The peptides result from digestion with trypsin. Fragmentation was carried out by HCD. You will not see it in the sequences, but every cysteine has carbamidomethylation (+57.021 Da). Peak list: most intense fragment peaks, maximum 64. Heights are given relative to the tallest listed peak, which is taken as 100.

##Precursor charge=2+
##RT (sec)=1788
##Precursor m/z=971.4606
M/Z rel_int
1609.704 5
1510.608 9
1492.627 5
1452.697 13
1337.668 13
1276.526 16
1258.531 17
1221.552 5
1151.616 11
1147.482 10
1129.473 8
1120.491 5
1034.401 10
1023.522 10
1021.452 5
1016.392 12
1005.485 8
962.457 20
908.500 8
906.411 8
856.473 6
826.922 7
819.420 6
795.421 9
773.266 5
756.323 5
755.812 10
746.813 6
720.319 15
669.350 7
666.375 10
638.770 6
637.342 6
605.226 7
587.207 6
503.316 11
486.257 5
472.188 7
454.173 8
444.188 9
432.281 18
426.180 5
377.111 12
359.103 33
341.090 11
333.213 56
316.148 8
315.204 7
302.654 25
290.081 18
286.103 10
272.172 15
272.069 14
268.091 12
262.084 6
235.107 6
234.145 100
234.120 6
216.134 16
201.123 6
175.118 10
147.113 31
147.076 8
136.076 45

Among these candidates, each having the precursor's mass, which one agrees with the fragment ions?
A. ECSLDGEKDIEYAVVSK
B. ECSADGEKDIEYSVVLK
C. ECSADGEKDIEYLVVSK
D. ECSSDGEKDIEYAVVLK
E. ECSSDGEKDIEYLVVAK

Choice A, ECSLDGEKDIEYAVVSK.

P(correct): 0.99
Ion assignments:
136.076 Y immonium
147.113 y1
201.123 internal SL
216.134 y2-H2O
234.145 y2
235.107 internal YA
262.084 a2
272.069 b2-H2O
290.081 b2
315.204 y3-H2O
316.148 internal SLD
333.213 y3
359.103 b3-H2O
377.111 b3
432.281 y4
472.188 b4-H2O
486.257 internal EKDI
503.316 y5
587.207 b5-H2O
605.226 b5
638.770 b11^2
666.375 y6
669.350 y12^2
746.813 b13-H2O^2
755.812 b13^2
773.266 b7-H2O
795.421 y7
826.922 y15^2
908.500 y8
962.457 parent-H2O^2
1016.392 b9-H2O
1023.522 y9
1034.401 b9
1129.473 b10-H2O
1147.482 b10
1151.616 y10
1258.531 b11-H2O
1276.526 b11
1337.668 y12
1452.697 y13
1492.627 b13-H2O
1510.608 b13
1609.704 b14